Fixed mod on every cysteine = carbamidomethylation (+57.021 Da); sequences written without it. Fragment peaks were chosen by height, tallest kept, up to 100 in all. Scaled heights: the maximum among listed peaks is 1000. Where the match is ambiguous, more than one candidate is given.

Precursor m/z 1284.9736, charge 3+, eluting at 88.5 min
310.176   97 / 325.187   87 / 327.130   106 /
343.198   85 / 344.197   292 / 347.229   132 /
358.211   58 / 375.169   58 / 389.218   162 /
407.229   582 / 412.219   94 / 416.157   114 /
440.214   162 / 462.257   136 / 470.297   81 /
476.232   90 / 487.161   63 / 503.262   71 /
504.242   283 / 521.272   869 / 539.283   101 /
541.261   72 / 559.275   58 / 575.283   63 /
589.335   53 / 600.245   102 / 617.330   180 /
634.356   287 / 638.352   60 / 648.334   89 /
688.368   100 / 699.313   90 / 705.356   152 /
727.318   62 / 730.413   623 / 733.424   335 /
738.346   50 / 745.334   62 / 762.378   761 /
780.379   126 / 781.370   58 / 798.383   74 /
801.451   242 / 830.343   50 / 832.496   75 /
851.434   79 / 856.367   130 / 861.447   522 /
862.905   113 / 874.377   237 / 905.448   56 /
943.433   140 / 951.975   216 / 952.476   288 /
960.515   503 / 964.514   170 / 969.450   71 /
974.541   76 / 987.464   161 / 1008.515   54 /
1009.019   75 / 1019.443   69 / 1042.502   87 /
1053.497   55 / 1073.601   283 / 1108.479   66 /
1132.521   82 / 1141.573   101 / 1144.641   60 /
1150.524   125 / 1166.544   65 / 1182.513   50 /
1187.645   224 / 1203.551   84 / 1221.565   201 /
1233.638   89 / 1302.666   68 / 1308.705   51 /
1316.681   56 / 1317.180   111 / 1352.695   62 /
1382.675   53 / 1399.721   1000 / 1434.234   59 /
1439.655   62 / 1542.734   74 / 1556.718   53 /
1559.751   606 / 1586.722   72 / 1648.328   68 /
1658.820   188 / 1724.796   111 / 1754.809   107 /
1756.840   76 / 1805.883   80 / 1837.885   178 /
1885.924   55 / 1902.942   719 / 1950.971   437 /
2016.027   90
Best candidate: LGATSEGEEIYAPYKDILPFVCPDNIVVGGWDISK (99%)
Mods: only the fixed ones
Chemical formula: C176H266N40O55S
Precursor neutral mass: 3851.899 Da
Peaks accounted for:
  325.187 b(4)-18
  327.130 internal PDN
  343.198 b(4)
  344.197 internal PFV
  347.229 y(3)
  358.211 internal LPF
  389.218 internal PYK
  412.219 b(5)-18
  416.157 internal GGWD
  440.214 internal PDNI
  462.257 y(4)
  470.297 internal KDIL
  487.161 internal CPDN
  504.242 internal PYKD
  539.283 internal PDNIV
  541.261 b(6)-18
  559.275 b(6)
  617.330 internal PYKDI
  638.352 internal PDNIVV
  648.334 y(5)
  705.356 y(6)
  730.413 internal PYKDIL
  745.334 b(8)
  762.378 y(7)
  780.379 y(14)^2+
  856.367 b(9)-18
  861.447 y(8)
  862.905 b(16)^2+
  874.377 b(9)
  951.975 y(17)^2+
  952.476 y(17)^2+ iso1
  960.515 y(9)
  969.450 b(10)-18
  987.464 b(10)
  1008.515 y(18)^2+
  1009.019 y(18)^2+ iso1
  1073.601 y(10)
  1132.521 b(11)-18
  1150.524 b(11)
  1187.645 y(11)
  1203.551 b(12)-18
  1221.565 b(12)
  1302.666 y(12)
  1316.681 y(23)^2+
  1317.180 y(23)^2+ iso1
  1399.721 y(13)
  1542.734 y(14)-17
  1559.751 y(14)
  1658.820 y(15)
  1724.796 b(16)
  1805.883 y(16)
  1837.885 b(17)
  1885.924 y(17)-17
  1902.942 y(17)
  1950.971 b(18)
  2016.027 y(18)

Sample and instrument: Taxon: Entamoeba histolytica HM-1:IMSS. Sample details: strain: HM-1:IMSS; material: trophozoites; genotype: empty vector (pEhEx-HA mock); treatment: DSP crosslinking; medium: BIS medium; extract: anti-HA co-immunoprecipitation eluate. Cleavage enzyme: trypsin. Acquisition instrument: Orbitrap Fusion Lumos.